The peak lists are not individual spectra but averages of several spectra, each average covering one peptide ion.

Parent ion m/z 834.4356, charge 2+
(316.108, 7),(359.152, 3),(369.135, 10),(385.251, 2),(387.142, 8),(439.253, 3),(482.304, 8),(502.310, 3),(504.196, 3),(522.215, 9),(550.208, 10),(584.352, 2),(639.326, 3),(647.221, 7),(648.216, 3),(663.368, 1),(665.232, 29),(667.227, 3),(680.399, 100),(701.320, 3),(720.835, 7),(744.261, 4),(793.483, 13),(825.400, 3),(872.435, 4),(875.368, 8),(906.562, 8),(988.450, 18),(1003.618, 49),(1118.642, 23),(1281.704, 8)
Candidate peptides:
- EADAYDPLLPTPPLR	99%
PTMs: none
Theoretical neutral mass: 1666.8566 Da
Intensity explained: 91%
Cleavages seen: 9 of 14
Order taken from the database: E1-D3, P10-T11, P13-R15
What each peak is:
  385.251 y3
  482.304 y4
  680.399 y6
  793.483 y7
  906.562 y8
  1003.618 y9
  502.310 y9(2+)
  1118.642 y10
  1281.704 y11
  316.108 b3
  387.142 b4
  550.208 b5
  665.232 b6
  875.368 b8
  988.450 b9
  663.368 y6-NH3
  369.135 b4-H2O
  647.221 b6-H2O
  359.152 a4
  522.215 a5
  439.253 internal-DPLL
  648.216 b6-H2O M+1

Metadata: Species sampled: Zea mays. Which fragmentation method? CID.